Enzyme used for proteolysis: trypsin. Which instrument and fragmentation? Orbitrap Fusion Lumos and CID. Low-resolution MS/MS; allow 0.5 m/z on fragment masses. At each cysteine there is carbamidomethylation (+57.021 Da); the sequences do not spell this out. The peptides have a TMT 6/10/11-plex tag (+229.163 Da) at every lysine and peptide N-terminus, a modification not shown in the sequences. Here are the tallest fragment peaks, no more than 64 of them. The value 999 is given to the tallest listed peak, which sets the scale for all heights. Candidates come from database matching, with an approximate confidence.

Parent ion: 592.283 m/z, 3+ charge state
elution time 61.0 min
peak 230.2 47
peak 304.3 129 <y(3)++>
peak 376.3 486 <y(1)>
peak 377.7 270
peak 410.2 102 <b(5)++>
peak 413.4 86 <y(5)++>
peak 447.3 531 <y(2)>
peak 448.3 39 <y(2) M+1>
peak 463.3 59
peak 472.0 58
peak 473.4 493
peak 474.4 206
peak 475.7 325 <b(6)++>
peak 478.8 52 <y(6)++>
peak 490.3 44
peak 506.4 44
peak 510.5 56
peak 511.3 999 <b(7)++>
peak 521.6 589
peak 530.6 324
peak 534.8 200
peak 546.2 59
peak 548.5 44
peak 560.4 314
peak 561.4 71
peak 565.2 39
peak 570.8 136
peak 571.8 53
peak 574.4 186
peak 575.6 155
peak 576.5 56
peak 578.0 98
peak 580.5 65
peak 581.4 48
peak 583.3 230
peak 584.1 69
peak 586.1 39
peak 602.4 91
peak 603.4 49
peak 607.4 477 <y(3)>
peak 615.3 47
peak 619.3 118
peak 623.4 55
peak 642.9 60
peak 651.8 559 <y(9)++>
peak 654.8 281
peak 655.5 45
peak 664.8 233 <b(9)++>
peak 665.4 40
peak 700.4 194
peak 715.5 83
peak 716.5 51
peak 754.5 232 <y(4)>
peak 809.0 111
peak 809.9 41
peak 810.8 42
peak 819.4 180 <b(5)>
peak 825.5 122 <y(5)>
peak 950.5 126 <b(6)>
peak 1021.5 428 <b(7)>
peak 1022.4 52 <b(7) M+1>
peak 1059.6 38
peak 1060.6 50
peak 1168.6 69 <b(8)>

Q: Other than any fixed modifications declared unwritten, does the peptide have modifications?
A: Nope.

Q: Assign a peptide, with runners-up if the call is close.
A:
1) EDCNAMAFCAK, firm, 99%